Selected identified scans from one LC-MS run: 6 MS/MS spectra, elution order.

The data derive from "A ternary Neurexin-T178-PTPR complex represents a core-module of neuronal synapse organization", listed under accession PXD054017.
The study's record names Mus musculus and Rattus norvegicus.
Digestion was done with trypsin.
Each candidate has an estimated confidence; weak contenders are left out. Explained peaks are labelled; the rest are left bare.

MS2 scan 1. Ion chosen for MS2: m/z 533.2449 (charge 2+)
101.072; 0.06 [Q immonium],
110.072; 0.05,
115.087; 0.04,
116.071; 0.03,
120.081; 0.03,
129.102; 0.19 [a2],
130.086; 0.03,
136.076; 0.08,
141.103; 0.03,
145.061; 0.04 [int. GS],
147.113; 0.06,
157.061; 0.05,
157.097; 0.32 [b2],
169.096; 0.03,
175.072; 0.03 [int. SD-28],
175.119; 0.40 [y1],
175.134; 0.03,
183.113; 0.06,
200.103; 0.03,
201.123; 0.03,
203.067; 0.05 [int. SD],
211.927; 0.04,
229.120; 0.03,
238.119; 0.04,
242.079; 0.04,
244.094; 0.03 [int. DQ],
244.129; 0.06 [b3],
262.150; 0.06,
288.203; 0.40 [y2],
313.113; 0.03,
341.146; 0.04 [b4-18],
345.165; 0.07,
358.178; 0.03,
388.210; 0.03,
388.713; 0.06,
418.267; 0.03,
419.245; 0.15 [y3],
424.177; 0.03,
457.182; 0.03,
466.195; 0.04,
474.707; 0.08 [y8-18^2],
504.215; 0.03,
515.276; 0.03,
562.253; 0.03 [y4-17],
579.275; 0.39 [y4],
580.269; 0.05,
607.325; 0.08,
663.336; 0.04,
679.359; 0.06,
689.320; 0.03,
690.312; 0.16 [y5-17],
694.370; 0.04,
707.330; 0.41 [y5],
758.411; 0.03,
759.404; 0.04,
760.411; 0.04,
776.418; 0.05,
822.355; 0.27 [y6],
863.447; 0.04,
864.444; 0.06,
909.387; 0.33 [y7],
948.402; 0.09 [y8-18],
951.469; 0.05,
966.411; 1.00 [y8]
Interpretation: VGSDQC(cam)MLR (almost certain, 99%)
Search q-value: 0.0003

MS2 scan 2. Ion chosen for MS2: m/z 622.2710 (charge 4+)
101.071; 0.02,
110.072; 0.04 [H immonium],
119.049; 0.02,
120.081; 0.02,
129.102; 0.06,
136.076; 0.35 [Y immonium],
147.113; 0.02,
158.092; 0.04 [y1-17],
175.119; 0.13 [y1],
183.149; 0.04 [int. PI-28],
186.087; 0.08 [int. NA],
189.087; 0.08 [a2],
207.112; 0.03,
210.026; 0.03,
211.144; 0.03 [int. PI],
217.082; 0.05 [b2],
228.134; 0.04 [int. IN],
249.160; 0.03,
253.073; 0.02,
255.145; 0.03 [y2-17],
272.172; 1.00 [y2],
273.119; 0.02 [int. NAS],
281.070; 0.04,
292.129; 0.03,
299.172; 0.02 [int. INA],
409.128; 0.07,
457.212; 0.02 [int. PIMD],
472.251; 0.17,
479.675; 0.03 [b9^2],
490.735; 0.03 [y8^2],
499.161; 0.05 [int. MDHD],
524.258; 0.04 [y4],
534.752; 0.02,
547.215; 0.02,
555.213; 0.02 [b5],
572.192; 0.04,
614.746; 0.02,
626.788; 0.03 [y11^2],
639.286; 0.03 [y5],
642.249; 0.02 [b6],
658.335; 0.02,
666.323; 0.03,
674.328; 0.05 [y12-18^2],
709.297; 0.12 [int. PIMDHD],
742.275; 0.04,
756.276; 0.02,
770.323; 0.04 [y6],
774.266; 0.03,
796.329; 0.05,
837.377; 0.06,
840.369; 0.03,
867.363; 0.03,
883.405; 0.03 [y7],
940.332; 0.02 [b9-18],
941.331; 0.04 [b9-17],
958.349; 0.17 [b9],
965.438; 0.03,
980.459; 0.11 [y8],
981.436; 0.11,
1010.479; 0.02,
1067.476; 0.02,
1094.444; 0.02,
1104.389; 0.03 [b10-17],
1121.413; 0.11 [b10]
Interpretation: SENSHSNSDYINASPIMDHDPR (almost certain, 99%)
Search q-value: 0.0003; Protein's organism: Rattus norvegicus

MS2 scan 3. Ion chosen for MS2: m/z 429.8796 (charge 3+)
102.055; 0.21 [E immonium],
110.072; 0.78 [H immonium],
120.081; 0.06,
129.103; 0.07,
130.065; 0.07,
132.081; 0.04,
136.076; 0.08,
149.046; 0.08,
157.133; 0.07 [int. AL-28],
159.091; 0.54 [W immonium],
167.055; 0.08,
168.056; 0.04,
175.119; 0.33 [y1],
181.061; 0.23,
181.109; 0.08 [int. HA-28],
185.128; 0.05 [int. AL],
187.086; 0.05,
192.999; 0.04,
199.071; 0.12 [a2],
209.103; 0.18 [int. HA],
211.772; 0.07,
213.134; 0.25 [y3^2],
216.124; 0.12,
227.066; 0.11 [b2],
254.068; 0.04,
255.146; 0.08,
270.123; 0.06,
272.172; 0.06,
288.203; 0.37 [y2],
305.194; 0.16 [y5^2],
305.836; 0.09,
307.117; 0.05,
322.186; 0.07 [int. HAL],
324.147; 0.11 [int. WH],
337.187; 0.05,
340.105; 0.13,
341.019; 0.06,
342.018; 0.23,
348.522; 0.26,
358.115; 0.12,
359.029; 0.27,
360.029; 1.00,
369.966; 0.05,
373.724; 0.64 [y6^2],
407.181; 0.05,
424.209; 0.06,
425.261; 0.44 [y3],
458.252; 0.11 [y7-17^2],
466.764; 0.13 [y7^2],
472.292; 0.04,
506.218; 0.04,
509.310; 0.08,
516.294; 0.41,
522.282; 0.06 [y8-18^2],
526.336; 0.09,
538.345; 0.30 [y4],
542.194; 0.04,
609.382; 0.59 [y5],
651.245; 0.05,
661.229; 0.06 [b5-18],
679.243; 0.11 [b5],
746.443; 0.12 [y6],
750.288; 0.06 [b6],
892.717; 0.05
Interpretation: (pyro)-QDEWHALHLR (almost certain, 99%)
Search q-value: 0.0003; Protein's organism: Mus musculus

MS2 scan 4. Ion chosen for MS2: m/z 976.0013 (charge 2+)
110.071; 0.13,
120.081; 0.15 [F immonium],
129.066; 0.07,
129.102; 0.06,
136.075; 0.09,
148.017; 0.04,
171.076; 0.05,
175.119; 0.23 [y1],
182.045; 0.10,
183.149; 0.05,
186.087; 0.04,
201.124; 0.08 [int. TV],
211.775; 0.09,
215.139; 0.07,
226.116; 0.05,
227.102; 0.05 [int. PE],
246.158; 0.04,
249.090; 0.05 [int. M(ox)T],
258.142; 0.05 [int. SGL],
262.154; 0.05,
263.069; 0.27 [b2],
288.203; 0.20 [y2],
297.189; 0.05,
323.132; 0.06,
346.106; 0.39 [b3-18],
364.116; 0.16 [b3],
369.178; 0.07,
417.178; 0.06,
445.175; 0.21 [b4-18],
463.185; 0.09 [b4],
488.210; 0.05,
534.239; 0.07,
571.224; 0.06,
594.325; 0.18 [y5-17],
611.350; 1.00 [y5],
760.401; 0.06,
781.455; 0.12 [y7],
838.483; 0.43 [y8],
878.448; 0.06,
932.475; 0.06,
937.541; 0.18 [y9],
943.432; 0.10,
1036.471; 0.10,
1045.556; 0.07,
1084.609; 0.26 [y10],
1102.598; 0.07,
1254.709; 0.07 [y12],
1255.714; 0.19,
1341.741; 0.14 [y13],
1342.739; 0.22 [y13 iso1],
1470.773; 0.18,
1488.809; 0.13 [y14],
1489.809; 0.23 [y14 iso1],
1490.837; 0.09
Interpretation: DM(ox)TVFSGLFVGGLPPELR (almost certain, 99%)
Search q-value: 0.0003

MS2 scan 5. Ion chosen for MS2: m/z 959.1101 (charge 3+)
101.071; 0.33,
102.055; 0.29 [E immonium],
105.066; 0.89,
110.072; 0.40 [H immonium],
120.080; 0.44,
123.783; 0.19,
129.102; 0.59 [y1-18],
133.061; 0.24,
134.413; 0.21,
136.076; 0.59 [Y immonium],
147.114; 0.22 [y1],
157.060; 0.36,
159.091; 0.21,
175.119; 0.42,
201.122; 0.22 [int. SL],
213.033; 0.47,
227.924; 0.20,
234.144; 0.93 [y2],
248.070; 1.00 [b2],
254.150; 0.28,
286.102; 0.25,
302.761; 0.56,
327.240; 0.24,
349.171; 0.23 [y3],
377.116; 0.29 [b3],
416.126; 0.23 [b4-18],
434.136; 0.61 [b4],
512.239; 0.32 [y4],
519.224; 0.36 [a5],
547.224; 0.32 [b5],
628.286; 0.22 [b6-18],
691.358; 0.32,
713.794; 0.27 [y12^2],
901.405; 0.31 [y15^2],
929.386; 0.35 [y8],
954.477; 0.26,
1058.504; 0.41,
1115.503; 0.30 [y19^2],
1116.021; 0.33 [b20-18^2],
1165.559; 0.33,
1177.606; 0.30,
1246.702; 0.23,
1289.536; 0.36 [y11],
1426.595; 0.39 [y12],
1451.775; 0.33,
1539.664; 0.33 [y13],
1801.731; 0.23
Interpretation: SC(cam)EGLVDSLLYVIHTC(cam)VNTSDYDSK (almost certain, 99%)
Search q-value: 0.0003

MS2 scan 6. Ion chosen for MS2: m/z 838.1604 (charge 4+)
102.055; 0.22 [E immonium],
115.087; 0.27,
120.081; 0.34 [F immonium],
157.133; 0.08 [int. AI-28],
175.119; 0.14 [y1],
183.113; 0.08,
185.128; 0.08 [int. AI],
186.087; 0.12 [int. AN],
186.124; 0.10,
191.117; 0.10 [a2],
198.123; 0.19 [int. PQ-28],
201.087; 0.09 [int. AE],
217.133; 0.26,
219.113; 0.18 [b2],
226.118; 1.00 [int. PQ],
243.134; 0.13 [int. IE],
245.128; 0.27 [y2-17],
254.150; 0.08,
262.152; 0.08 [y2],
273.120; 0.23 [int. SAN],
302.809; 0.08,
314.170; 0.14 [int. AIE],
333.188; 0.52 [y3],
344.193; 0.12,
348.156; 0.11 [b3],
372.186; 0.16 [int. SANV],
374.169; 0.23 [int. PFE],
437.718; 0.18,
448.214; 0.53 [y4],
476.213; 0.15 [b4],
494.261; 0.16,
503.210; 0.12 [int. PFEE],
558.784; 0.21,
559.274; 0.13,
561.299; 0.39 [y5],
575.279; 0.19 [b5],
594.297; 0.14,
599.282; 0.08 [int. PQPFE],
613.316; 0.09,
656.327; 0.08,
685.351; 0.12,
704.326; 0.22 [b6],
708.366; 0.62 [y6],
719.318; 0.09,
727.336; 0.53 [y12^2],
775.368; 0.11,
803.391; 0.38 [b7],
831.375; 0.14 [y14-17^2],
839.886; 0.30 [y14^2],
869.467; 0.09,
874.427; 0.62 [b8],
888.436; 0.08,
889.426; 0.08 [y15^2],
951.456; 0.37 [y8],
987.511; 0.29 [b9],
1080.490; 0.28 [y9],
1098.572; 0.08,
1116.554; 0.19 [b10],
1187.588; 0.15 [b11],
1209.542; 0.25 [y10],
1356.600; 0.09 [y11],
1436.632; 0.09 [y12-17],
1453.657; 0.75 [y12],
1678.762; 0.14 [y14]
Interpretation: FAEQVEVAIEALSANVPQPFEENEFIDASR (almost certain, 99%)
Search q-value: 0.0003